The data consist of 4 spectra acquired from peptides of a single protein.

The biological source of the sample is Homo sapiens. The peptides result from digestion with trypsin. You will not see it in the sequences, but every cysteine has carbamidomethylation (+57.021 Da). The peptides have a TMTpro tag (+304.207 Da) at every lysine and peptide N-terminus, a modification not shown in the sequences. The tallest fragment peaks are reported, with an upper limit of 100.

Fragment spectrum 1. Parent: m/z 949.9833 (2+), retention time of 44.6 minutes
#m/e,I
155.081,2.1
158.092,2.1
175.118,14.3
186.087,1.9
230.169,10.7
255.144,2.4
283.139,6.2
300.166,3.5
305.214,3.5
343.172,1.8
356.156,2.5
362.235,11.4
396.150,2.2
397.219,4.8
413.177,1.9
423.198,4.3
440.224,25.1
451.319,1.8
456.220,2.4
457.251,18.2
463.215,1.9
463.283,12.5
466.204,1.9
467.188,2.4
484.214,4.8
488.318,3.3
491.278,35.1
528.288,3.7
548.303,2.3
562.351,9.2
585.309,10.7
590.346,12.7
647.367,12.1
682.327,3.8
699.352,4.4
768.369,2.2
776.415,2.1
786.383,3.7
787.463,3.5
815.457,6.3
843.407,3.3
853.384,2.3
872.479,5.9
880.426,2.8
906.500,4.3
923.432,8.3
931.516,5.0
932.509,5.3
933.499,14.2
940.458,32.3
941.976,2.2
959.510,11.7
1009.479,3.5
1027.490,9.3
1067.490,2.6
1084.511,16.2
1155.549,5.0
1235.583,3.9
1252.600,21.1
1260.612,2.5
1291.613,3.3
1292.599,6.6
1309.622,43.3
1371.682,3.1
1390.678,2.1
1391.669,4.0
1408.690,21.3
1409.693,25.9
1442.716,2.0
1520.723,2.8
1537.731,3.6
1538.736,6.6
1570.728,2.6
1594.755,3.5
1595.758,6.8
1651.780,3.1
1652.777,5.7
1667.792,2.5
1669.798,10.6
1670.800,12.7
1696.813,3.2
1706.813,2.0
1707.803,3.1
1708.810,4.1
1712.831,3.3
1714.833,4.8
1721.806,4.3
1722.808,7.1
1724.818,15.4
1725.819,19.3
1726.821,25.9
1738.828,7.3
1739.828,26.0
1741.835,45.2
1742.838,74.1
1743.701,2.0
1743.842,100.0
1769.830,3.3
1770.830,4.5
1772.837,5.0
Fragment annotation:
| m/z | ion |
|---|---|
| 155.081 | GP internal |
| 158.092 | y_1-NH3 |
| 175.118 | y_1 |
| 186.087 | GQ internal |
| 283.139 | PGQ internal |
| 305.214 | cleaved tag |
| 343.172 | y_3-NH3 |
| 356.156 | PGSN internal |
| 362.235 | b_1 |
| 413.177 | PGSNG internal |
| 440.224 | y_4-NH3 |
| 457.251 | y_4 |
| 463.283 | a_2 |
| 484.214 | PGSNGA internal |
| 491.278 | b_2 |
| 528.288 | y_5 |
| 562.351 | a_3 |
| 585.309 | y_6 |
| 590.346 | b_3 |
| 647.367 | b_4 |
| 682.327 | y_7-NH3 |
| 699.352 | y_7 |
| 768.369 | y_8-H2O |
| 786.383 | y_8 |
| 787.463 | a_6 |
| 815.457 | b_6 |
| 843.407 | y_9 |
| 872.479 | b_7 |
| 923.432 | y_10-NH3 |
| 931.516 | a_8 |
| 940.458 | y_10 |
| 959.510 | b_8 |
| 1009.479 | y_11-H2O |
| 1027.490 | y_11 |
| 1067.490 | y_12-NH3 |
| 1084.511 | y_12 |
| 1155.549 | y_13 |
| 1235.583 | y_14-NH3 |
| 1252.600 | y_14 |
| 1291.613 | y_15-H2O |
| 1292.599 | y_15-NH3 |
| 1309.622 | y_15 |
| 1371.682 | b_13 |
| 1390.678 | y_16-H2O |
| 1391.669 | y_16-NH3 |
| 1408.690 | y_16 |
| 1409.693 | y_16 M+1 |
| 1442.716 | b_14 |
| 1537.731 | y_17 |
| 1538.736 | y_17 M+1 |
Rank 1: GEVGPAGSPGSNGAPGQR
Confidence: 99%

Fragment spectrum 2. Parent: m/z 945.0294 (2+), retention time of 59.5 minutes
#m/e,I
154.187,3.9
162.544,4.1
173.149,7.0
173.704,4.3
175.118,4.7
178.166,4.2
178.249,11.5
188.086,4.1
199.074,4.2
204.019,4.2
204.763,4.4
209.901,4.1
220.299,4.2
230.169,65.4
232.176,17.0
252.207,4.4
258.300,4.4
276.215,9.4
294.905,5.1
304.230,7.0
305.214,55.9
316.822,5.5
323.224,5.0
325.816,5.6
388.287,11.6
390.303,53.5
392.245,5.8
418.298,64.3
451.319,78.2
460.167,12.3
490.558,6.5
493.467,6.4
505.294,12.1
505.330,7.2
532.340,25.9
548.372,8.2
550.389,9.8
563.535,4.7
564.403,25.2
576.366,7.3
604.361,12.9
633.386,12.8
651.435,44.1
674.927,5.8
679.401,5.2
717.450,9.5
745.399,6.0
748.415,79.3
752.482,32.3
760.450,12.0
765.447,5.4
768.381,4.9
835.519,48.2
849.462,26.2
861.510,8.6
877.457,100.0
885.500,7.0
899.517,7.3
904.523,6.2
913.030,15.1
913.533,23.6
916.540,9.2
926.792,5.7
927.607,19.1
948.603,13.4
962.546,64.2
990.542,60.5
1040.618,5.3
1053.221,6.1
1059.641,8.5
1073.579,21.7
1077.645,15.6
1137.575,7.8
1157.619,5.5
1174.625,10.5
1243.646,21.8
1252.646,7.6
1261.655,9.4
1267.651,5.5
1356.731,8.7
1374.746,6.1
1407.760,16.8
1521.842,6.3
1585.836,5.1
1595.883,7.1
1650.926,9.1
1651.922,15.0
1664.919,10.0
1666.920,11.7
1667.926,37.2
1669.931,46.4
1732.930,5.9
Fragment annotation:
| m/z | ion |
|---|---|
| 305.214 | cleaved tag |
| 390.303 | a_1 |
| 418.298 | b_1 |
| 451.319 | y_1 |
| 460.167 | NTDE internal |
| 532.340 | b_2 |
| 564.403 | y_2 |
| 633.386 | b_3 |
| 651.435 | y_3 |
| 748.415 | b_4 |
| 752.482 | y_4 |
| 835.519 | y_5-CH4SO |
| 849.462 | a_5 |
| 877.457 | b_5 |
| 899.517 | y_5 |
| 913.030 | p-CH4SO^2+ |
| 913.533 | p-CH4SO^2+ M+1 |
| 948.603 | y_6-CH4SO |
| 962.546 | a_6 |
| 990.542 | b_6 |
| 1073.579 | b_7-CH4SO |
| 1077.645 | y_7-CH4SO |
| 1137.575 | b_7 |
| 1174.625 | b_8-CH4SO |
| 1261.655 | b_9-CH4SO |
| 1374.746 | b_10-CH4SO |
| 1407.760 | y_10-CH4SO |
Rank 1: INTDEIM[+15.9949]TSLK
Confidence: 99%

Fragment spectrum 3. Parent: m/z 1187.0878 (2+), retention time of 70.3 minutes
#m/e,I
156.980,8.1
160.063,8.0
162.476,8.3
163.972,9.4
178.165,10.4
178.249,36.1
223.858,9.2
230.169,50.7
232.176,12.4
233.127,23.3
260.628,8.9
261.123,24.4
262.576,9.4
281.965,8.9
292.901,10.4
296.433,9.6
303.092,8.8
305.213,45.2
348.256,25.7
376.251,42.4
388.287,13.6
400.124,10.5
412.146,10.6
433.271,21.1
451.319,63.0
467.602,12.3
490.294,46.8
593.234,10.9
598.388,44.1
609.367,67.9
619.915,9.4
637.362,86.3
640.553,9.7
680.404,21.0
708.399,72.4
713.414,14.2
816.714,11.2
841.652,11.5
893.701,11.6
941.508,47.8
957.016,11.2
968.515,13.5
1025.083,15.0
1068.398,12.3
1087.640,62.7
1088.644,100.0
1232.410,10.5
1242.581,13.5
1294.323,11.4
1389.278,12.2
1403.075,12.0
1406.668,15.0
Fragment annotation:
| m/z | ion |
|---|---|
| 305.213 | cleaved tag |
| 348.256 | a_1 |
| 376.251 | b_1 |
| 433.271 | b_2 |
| 451.319 | y_1 |
| 490.294 | b_3 |
| 598.388 | y_2 |
| 609.367 | a_4 |
| 637.362 | b_4 |
| 680.404 | a_5 |
| 708.399 | b_5 |
| 713.414 | y_3 |
| 941.508 | y_5 |
| 968.515 | b_7 |
Rank 1: AGGFAPYYGDEPMDFK
Confidence: 99%

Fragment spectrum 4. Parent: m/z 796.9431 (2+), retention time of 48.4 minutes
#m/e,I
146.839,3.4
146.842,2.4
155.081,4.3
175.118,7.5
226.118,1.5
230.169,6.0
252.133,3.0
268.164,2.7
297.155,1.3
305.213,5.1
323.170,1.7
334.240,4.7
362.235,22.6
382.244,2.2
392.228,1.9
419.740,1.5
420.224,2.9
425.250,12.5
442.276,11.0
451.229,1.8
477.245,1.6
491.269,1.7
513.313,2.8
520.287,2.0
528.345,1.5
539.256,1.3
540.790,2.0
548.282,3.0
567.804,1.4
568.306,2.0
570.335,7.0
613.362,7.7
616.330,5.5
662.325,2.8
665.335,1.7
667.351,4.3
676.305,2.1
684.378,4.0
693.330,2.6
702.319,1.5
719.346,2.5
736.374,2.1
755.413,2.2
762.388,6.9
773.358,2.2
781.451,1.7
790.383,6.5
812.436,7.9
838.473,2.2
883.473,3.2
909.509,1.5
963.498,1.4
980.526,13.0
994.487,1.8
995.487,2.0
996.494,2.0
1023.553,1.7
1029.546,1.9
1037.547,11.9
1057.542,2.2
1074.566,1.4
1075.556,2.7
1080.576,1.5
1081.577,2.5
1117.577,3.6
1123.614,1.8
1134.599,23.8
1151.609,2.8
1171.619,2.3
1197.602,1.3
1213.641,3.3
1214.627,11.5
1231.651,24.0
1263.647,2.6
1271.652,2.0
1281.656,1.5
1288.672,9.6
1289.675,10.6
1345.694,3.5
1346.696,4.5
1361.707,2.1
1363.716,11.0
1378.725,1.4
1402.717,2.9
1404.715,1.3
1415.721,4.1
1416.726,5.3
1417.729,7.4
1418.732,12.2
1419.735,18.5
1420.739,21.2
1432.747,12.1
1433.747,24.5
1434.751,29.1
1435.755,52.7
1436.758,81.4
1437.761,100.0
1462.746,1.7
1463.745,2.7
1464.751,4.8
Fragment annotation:
| m/z | ion |
|---|---|
| 175.118 | y_1 |
| 226.118 | GPA internal |
| 252.133 | PPG internal |
| 268.164 | PGL internal |
| 297.155 | PAGA internal |
| 305.213 | cleaved tag |
| 323.170 | PGPA internal |
| 334.240 | a_1 |
| 362.235 | b_1 |
| 420.224 | PPGPA internal |
| 425.250 | y_4-NH3 |
| 442.276 | y_4 |
| 451.229 | PGPAGA internal |
| 477.245 | PPGPAG internal |
| 513.313 | y_5 |
| 528.345 | a_3 |
| 567.804 | y_13^2+ |
| 570.335 | y_6 |
| 613.362 | b_4 |
| 616.330 | y_14^2+ |
| 667.351 | y_7-NH3 |
| 684.378 | y_7 |
| 755.413 | y_8 |
| 781.451 | b_6 |
| 812.436 | y_9 |
| 838.473 | b_7 |
| 883.473 | y_10 |
| 909.509 | b_8 |
| 963.498 | y_11-NH3 |
| 980.526 | y_11 |
| 1023.553 | b_9 |
| 1037.547 | y_12 |
| 1080.576 | b_10 |
| 1117.577 | y_13-NH3 |
| 1123.614 | a_11 |
| 1134.599 | y_13 |
| 1151.609 | b_11 |
| 1214.627 | y_14-NH3 |
| 1231.651 | y_14 |
Rank 1: GPPGPAGANGAPGLR
Confidence: 99%

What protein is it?
Collagen alpha-1(III) chain (COL3A1, P02461).

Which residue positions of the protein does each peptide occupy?
GEVGPAGSPGSNGAPGQR (351-368), GPPGPAGANGAPGLR (414-428), AGGFAPYYGDEPMDFK (1213-1228), INTDEIMTSLK (1229-1239).

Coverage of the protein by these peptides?
The sequence coverage is 60 of 1466 residues, equal to 4%.